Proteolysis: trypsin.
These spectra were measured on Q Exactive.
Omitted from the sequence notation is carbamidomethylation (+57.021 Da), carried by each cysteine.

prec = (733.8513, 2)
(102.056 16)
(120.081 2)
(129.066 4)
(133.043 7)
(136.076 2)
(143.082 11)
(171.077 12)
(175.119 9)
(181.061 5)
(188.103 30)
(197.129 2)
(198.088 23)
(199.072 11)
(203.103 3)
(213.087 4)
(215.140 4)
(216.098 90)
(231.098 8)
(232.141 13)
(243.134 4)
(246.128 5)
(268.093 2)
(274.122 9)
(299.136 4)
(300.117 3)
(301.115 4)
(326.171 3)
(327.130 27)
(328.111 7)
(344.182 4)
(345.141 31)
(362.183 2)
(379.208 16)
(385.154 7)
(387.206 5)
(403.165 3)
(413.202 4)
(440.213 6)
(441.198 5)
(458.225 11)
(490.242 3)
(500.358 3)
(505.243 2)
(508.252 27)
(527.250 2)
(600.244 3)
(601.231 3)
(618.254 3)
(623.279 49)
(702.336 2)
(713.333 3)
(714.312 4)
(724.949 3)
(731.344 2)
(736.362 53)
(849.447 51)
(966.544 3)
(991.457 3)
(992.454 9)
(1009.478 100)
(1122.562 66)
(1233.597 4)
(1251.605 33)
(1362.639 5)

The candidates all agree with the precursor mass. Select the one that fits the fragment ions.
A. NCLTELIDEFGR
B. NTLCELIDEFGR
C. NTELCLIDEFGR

Answer: C
b and y ions matched to peaks: 9 for A, 11 for B and 16 for C.

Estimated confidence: 0.99
Explained peaks: 102.056 is Imm-E, 120.081 is Imm-F, 133.043 is Imm-C(cam), 175.119 is y1, 188.103 is a2, 198.088 is b2-H2O, 199.072 is b2-NH3, 203.103 is internal TE-CO, 213.087 is internal TE-H2O, 215.140 is internal EL-CO, 216.098 is b2, 231.098 is internal TE, 232.141 is y2, 243.134 is internal EL, 246.128 is internal LC-CO, 274.122 is internal LC, 326.171 is internal TEL-H2O, 327.130 is b3-H2O, 328.111 is b3-NH3, 344.182 is internal TEL, 345.141 is b3, 362.183 is y3-NH3, 379.208 is y3, 385.154 is internal ELC-H2O, 387.206 is internal LCL, 403.165 is internal ELC, 440.213 is b4-H2O, 441.198 is b4-NH3, 458.225 is b4, 490.242 is y4-H2O, 505.243 is y8++, 508.252 is y4, 600.244 is b5-H2O, 601.231 is b5-NH3, 618.254 is b5, 623.279 is y5, 713.333 is b6-H2O, 714.312 is b6-NH3, 731.344 is b6, 736.362 is y6, 849.447 is y7, 992.454 is y8-NH3, 1009.478 is y8, 1122.562 is y9, 1233.597 is y10-H2O, 1251.605 is y10